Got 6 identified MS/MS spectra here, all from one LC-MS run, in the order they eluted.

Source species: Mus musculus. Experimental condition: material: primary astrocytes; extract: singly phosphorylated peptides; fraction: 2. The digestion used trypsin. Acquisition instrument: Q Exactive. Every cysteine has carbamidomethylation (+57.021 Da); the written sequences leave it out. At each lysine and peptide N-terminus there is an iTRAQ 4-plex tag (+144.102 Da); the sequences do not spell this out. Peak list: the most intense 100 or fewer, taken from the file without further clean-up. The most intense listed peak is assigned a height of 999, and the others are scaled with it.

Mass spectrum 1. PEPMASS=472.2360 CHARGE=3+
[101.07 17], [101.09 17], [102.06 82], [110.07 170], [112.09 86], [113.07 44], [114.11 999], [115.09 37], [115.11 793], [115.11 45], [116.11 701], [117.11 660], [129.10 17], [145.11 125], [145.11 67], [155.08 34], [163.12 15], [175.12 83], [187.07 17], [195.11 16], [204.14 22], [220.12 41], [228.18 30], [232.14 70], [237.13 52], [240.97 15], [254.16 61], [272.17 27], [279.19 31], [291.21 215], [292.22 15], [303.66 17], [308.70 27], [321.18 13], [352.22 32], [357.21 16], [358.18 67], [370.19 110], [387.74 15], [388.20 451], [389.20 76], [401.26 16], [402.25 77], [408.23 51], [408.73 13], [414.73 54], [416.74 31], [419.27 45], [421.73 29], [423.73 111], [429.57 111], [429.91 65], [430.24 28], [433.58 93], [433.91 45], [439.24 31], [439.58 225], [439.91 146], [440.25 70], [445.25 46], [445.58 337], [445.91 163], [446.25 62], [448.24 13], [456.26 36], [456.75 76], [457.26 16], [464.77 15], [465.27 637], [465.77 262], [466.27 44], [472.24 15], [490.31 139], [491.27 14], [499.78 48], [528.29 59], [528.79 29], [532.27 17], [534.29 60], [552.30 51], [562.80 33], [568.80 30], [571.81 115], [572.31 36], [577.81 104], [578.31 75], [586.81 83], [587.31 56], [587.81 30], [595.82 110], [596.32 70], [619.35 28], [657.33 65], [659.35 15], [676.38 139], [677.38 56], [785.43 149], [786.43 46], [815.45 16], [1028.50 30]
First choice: SSS[Phospho]PRGEAQK
Certainty: 99%
Cleavages seen: 8 of 9
Interpreted peaks:
* 101.07 = imm. Q
* 102.06 = imm. E
* 112.09 = imm. R-NH3
* 114.11 = reporter ion
* 115.11 = reporter ion
* 115.11 = reporter ion
* 116.11 = reporter ion
* 117.11 = reporter ion
* 145.11 = cleaved tag
* 187.07 = internal GE
* 232.14 = b1
* 254.16 = internal PR
* 291.21 = y1
* 292.22 = y1 iso1
* 321.18 = b5-H3PO4 2+
* 388.20 = b3-H3PO4
* 389.20 = b3-H3PO4 iso1
* 401.26 = y2-H2O
* 402.25 = y2-NH3
* 408.23 = y6-NH3 2+
* 408.73 = y6-NH3 2+ iso1
* 416.74 = y6 2+
* 419.27 = y2
* 439.58 = precursor-H3PO4 3+
* 439.91 = precursor-H3PO4 3+ iso1
* 440.25 = precursor-H3PO4 3+ iso2
* 456.26 = y7-H2O 2+
* 456.75 = y7-NH3 2+
* 457.26 = y7-NH3 2+ iso1
* 465.27 = y7 2+
* 465.77 = y7 2+ iso1
* 466.27 = y7 2+ iso2
* 472.24 = precursor 3+
* 490.31 = y3
* 499.78 = y8-H3PO4 2+
* 619.35 = y4
* 659.35 = y5-NH3
* 676.38 = y5
* 677.38 = y5 iso1
* 815.45 = y6-NH3

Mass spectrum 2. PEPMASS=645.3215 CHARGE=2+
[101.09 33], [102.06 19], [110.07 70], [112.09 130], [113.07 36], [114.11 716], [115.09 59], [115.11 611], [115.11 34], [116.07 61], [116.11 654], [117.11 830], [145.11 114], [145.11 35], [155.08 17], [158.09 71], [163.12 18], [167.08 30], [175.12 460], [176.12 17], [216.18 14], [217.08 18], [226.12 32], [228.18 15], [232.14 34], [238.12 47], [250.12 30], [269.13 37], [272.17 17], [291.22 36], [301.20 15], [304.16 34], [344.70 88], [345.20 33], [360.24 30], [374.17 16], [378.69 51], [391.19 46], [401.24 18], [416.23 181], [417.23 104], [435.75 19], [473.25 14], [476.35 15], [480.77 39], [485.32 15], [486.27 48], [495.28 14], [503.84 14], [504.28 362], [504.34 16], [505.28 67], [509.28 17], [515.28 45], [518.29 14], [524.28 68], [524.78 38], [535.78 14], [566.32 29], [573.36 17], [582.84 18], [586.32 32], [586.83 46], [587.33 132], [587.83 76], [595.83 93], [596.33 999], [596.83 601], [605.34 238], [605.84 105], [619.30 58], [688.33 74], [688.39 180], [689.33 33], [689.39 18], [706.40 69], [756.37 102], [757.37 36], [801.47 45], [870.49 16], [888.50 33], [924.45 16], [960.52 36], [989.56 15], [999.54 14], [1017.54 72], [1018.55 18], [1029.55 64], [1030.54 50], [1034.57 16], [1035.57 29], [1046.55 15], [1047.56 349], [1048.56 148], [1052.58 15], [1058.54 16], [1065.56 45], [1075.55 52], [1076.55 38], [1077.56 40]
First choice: SKS[Phospho]DLSER
Certainty: 99%
Cleavages seen: 7 of 7
Interpreted peaks:
* 102.06 = imm. E
* 112.09 = imm. R-NH3
* 114.11 = reporter ion
* 115.11 = reporter ion
* 115.11 = reporter ion
* 116.11 = reporter ion
* 117.11 = reporter ion
* 145.11 = cleaved tag
* 158.09 = y1-NH3
* 175.12 = y1
* 176.12 = y1 iso1
* 217.08 = internal SE
* 232.14 = b1
* 304.16 = y2
* 344.70 = b4-H3PO4 2+
* 345.20 = b4-H3PO4 2+ iso1
* 374.17 = y3-NH3
* 391.19 = y3
* 401.24 = b5-H3PO4 2+
* 476.35 = a2
* 480.77 = y7-H3PO4 2+
* 486.27 = y4-H2O
* 504.28 = y4
* 504.34 = b2
* 505.28 = y4 iso1
* 509.28 = b7-H3PO4 2+
* 573.36 = b3-H3PO4
* 596.33 = precursor-H3PO4 2+
* 596.83 = precursor-H3PO4 2+ iso1
* 619.30 = y5
* 688.33 = y6-H3PO4
* 688.39 = b4-H3PO4
* 689.33 = y6-H3PO4 iso1
* 689.39 = b4-H3PO4 iso1
* 801.47 = b5-H3PO4
* 888.50 = b6-H3PO4
* 960.52 = y7-H3PO4
* 1017.54 = b7-H3PO4
* 1018.55 = b7-H3PO4 iso1

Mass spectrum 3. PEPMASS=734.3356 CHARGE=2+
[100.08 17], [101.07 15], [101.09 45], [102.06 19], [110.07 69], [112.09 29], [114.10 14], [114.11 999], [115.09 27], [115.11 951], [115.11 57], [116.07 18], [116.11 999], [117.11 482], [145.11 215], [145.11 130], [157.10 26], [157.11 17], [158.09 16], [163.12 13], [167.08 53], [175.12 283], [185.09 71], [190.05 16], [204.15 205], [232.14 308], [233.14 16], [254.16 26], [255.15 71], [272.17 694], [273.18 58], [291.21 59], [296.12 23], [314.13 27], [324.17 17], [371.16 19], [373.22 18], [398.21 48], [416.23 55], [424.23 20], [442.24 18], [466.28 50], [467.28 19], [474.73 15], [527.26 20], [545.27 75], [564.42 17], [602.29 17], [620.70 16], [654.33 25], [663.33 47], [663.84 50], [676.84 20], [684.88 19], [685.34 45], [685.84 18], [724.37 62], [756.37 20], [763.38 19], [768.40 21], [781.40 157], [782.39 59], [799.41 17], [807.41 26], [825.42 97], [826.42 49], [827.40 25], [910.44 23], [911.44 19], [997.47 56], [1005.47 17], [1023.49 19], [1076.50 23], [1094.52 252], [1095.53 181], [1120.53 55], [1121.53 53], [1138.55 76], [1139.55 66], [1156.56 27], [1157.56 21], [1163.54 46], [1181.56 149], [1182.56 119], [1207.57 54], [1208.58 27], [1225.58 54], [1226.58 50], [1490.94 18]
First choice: SPSEGPGATTS[Phospho]PR
Certainty: 95%
Cleavages seen: 8 of 12
Interpreted peaks:
* 102.06 = imm. E
* 112.09 = imm. R-NH3
* 114.11 = reporter ion
* 115.11 = reporter ion
* 115.11 = reporter ion
* 116.11 = reporter ion
* 117.11 = reporter ion
* 145.11 = cleaved tag
* 157.10 = internal PS-CO
* 157.11 = y1-H2O
* 158.09 = y1-NH3
* 167.08 = internal PS-H2O
* 175.12 = y1
* 185.09 = internal PS
* 204.15 = a1
* 232.14 = b1
* 233.14 = b1 iso1
* 254.16 = y2-H2O
* 255.15 = y2-NH3
* 272.17 = y2
* 273.18 = y2 iso1
* 296.12 = internal PSE-H2O
* 314.13 = internal PSE
* 371.16 = internal PSEG
* 398.21 = b3-H2O
* 416.23 = b3
* 442.24 = y4-H3PO4
* 527.26 = b4-H2O
* 545.27 = b4
* 602.29 = b5
* 685.34 = precursor-H3PO4 2+
* 685.84 = precursor-H3PO4 2+ iso1
* 756.37 = b7
* 768.40 = y8-H3PO4
* 799.41 = a8
* 825.42 = y9-H3PO4
* 826.42 = y9-H3PO4 iso1
* 827.40 = b8
* 910.44 = b9-H2O
* 911.44 = b9-H2O iso1
* 1138.55 = y12-H3PO4
* 1139.55 = y12-H3PO4 iso1

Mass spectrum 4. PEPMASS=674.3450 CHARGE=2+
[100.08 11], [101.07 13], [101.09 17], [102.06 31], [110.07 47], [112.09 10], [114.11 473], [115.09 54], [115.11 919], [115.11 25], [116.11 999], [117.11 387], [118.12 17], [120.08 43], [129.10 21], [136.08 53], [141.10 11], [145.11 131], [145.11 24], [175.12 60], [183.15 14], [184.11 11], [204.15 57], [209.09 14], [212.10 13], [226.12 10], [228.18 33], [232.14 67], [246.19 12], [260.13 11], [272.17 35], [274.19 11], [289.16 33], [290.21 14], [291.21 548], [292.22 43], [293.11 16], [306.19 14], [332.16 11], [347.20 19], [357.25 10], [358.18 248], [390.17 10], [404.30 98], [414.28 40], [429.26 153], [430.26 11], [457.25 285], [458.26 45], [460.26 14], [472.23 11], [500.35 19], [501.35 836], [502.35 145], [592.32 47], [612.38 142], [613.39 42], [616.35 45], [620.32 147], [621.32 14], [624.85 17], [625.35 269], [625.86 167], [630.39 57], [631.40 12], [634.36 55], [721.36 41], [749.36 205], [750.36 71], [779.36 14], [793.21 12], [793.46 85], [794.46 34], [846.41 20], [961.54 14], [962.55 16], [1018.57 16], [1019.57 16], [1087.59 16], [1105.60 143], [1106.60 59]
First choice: SGS[Phospho]VYEPLK
Certainty: 99%
Cleavages seen: 7 of 8
Interpreted peaks:
* 102.06 = imm. E
* 114.11 = reporter ion
* 115.11 = reporter ion
* 115.11 = reporter ion
* 116.11 = reporter ion
* 117.11 = reporter ion
* 118.12 = reporter ion iso1
* 136.08 = imm. Y
* 145.11 = cleaved tag
* 204.15 = a1
* 232.14 = b1
* 274.19 = y1-NH3
* 289.16 = b2
* 291.21 = y1
* 292.22 = y1 iso1
* 293.11 = internal YE
* 358.18 = b3-H3PO4
* 390.17 = internal YEP
* 404.30 = y2
* 457.25 = b4-H3PO4
* 458.26 = b4-H3PO4 iso1
* 501.35 = y3
* 502.35 = y3 iso1
* 612.38 = y4-H2O
* 613.39 = y4-H2O iso1
* 620.32 = b5-H3PO4
* 621.32 = b5-H3PO4 iso1
* 625.35 = precursor-H3PO4 2+
* 625.86 = precursor-H3PO4 2+ iso1
* 630.39 = y4
* 631.40 = y4 iso1
* 749.36 = b6-H3PO4
* 750.36 = b6-H3PO4 iso1
* 793.46 = y5
* 794.46 = y5 iso1
* 846.41 = b7-H3PO4
* 961.54 = y7-H3PO4
* 962.55 = y7-H3PO4 iso1
* 1018.57 = y8-H3PO4
* 1019.57 = y8-H3PO4 iso1

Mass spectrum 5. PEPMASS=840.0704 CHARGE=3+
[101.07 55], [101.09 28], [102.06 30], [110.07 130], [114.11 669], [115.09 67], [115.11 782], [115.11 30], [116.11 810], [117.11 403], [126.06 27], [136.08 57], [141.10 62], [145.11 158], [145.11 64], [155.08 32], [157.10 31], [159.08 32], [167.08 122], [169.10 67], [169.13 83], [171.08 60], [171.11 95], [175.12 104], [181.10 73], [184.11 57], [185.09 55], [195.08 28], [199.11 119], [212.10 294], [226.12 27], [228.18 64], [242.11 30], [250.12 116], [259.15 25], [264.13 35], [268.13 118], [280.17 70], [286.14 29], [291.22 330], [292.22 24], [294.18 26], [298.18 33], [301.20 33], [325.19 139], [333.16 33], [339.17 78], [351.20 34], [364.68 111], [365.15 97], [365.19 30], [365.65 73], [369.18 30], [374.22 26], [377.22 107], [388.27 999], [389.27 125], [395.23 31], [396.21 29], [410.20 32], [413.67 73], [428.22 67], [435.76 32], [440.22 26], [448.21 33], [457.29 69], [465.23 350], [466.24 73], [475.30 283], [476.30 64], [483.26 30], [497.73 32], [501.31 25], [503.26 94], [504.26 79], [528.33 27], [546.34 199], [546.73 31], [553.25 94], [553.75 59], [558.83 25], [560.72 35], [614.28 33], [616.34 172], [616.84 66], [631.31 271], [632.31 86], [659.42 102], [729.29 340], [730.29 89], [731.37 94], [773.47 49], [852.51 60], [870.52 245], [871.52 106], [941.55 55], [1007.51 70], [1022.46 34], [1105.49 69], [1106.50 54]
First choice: NHS[Phospho]PS[Phospho]PPVTPTSAAPNLASPK
Certainty: 99%
Cleavages seen: 11 of 20
Interpreted peaks:
* 110.07 = imm. H
* 114.11 = reporter ion
* 115.11 = reporter ion
* 115.11 = reporter ion
* 116.11 = reporter ion
* 117.11 = reporter ion
* 141.10 = internal AP-CO
* 145.11 = cleaved tag
* 157.10 = internal SP-CO
* 159.08 = internal SA
* 167.08 = internal SP-H2O
* 169.10 = internal AP
* 171.11 = internal TP-CO
* 181.10 = internal TP-H2O
* 184.11 = internal PN-CO
* 185.09 = internal SP
* 199.11 = internal TP
* 212.10 = internal PN
* 259.15 = b1
* 268.13 = internal PTS-H2O
* 280.17 = internal PVT-H2O
* 286.14 = internal PTS
* 291.22 = y1
* 292.22 = y1 iso1
* 294.18 = internal PPV
* 298.18 = internal PVT
* 325.19 = internal PNL
* 365.15 = b5-H3PO4 2+
* 365.65 = b5-H3PO4 2+ iso1
* 388.27 = y2
* 389.27 = y2 iso1
* 395.23 = internal PPVT
* 396.21 = b2
* 413.67 = b6-H3PO4 2+
* 428.22 = internal PTSAA
* 435.76 = y7 2+
* 457.29 = y3-H2O
* 465.23 = b3-H3PO4
* 466.24 = b3-H3PO4 iso1
* 475.30 = y3
* 476.30 = y3 iso1
* 483.26 = internal PNLAS
* 528.33 = y4-H2O
* 546.34 = y4
* 560.72 = b8 2+
* 659.42 = y5
* 729.29 = b5-H3PO4
* 730.29 = b5-H3PO4 iso1
* 773.47 = y6
* 852.51 = y7-H2O
* 870.52 = y7
* 871.52 = y7 iso1
* 941.55 = y8
* 1022.46 = b18 2+
* 1105.49 = b20-H2O 2+

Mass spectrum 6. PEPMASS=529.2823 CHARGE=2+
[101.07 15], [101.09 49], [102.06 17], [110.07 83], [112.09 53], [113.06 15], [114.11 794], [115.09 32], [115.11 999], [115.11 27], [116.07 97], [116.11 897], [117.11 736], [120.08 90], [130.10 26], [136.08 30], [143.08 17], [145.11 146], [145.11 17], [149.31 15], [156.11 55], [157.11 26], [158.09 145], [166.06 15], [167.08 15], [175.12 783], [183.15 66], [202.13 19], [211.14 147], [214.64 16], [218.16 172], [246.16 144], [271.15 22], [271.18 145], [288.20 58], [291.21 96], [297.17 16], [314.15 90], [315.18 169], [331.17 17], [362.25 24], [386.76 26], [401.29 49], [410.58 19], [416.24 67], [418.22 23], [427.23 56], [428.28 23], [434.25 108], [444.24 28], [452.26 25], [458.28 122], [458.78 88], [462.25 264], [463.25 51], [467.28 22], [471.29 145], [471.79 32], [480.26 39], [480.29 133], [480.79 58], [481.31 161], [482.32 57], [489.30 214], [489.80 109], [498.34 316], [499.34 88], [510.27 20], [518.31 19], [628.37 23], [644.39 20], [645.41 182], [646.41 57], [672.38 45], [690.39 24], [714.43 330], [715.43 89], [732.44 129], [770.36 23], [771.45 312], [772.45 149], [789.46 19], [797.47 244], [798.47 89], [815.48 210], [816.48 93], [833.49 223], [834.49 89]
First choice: TS[Phospho]FPLIR
Certainty: 90%
Next best: T[Phospho]SFPLIR [5%]
Cleavages seen: 6 of 6
Interpreted peaks for the first candidate:
* 112.09 = imm. R-NH3
* 114.11 = reporter ion
* 115.11 = reporter ion
* 115.11 = reporter ion
* 116.11 = reporter ion
* 117.11 = reporter ion
* 120.08 = imm. F
* 145.11 = cleaved tag
* 157.11 = y1-H2O
* 158.09 = y1-NH3
* 175.12 = y1
* 183.15 = internal PL-CO
* 211.14 = internal PL
* 218.16 = a1
* 246.16 = b1
* 271.18 = y2-NH3
* 288.20 = y2
* 315.18 = b2-H3PO4
* 401.29 = y3
* 462.25 = b3-H3PO4
* 463.25 = b3-H3PO4 iso1
* 480.29 = precursor-H3PO4 2+
* 480.79 = precursor-H3PO4 2+ iso1
* 481.31 = y4-NH3
* 482.32 = y4-NH3 iso1
* 498.34 = y4
* 499.34 = y4 iso1
* 645.41 = y5
* 646.41 = y5 iso1
* 672.38 = b5-H3PO4
* 714.43 = y6-H3PO4
* 715.43 = y6-H3PO4 iso1
* 770.36 = b5